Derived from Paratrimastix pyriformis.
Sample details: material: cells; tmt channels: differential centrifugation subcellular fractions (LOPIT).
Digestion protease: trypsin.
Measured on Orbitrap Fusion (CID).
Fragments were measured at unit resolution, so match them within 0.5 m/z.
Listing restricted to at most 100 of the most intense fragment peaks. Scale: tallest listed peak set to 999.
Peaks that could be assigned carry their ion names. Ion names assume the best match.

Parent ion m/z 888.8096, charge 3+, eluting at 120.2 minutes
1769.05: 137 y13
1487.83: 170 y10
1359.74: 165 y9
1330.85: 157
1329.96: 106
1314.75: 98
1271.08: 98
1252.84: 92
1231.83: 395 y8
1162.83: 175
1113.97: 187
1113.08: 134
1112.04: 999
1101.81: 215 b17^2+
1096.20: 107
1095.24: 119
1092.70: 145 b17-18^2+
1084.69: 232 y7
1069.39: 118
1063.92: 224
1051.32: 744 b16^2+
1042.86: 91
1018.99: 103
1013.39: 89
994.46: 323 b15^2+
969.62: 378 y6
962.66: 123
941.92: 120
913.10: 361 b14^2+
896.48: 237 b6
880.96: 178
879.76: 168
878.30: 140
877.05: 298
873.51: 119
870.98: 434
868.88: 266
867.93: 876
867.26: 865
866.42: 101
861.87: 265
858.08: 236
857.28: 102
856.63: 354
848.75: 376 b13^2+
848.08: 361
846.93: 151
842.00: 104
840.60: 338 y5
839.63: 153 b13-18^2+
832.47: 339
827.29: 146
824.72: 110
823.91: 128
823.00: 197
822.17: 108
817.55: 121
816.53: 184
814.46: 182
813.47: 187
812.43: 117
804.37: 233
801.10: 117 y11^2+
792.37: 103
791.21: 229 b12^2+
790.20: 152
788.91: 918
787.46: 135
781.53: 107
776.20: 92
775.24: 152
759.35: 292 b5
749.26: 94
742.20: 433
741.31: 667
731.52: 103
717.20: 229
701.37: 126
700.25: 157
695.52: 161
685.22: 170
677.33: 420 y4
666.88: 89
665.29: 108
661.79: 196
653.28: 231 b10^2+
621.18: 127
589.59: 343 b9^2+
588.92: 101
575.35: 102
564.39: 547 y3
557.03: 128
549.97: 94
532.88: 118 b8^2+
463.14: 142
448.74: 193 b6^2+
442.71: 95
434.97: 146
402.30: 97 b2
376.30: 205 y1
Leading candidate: (tmt)-TAPM(ox)LHPALQQFDEYLTSK(tmt)
Confidence: 0.99
Calculated mass: 2663.4035 Da; Explained intensity: 32%; Backbone bonds with an ion: 14 of 18; From protein: Epithelial splicing regulatory protein 2 (PAPYR_3049, A0ABQ8UNQ8); Taxon: Paratrimastix pyriformis; Measured neutral mass: 2663.407 Da; Order taken from the database: T1-A2, P3-L5, P7-A8